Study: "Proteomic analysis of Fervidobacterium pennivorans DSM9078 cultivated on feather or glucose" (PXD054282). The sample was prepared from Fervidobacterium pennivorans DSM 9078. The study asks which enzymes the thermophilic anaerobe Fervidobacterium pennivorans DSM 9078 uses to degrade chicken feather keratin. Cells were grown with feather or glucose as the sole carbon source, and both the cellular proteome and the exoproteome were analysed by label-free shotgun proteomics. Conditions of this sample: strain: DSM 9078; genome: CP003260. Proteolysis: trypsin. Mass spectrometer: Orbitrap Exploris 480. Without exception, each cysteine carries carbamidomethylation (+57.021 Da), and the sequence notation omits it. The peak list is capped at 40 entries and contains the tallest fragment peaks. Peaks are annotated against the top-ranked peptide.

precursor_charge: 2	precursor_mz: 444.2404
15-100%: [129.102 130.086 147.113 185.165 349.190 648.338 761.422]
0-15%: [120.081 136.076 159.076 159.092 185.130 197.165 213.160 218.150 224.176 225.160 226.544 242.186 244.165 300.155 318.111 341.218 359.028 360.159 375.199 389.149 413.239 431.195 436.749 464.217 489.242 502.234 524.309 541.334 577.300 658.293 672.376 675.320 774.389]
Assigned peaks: y1 147.113 | y4 375.199 | y5 489.242 | y6 675.320 | y7 774.389 | b2 213.160 | y1-H2O 129.102 | y1-NH3 130.086 | y6-NH3 658.293 | a2 185.165 | immonium W 159.092
Best match: IVWNGNGK (99%)
Mods: none
Molecular formula: C40H62N12O11
Calculated mass: 886.4661 Da
Bonds covered: 5 of 7
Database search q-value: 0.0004
Precursor neutral mass: 886.466 Da